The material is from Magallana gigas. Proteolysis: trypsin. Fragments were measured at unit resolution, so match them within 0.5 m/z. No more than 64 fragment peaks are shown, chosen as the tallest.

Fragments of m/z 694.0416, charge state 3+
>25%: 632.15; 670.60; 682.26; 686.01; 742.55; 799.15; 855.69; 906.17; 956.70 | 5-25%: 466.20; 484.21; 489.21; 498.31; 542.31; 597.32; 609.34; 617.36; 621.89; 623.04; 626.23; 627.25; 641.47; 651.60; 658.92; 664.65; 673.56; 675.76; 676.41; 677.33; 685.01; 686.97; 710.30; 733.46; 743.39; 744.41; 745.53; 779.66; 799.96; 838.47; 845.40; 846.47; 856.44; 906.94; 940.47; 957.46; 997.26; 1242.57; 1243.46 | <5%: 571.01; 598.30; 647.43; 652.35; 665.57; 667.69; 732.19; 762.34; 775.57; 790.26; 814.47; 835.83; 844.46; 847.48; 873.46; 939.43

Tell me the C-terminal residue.
Lysine, symbol K.

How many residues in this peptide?
Number of residues: 19.

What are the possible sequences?
- APTTLLLKPNGEFAEFGFK (99%)

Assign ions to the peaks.
466.20 is b5-H2O | 484.21 is b5 | 498.31 is y4 | 597.32 is b6 | 598.30 is b6 13C | 621.89 is y11(2+) | 670.60 is y18(3+) | 686.01 is y12(2+) | 710.30 is b7 | 742.55 is y13(2+) | 799.15 is y14(2+) | 838.47 is b8 | 845.40 is y7 | 846.47 is y7 13C | 855.69 is y15(2+) | 906.17 is y16(2+) | 956.70 is y17(2+) | 1242.57 is y11

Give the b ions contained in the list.
b5, b6, b7 and b8.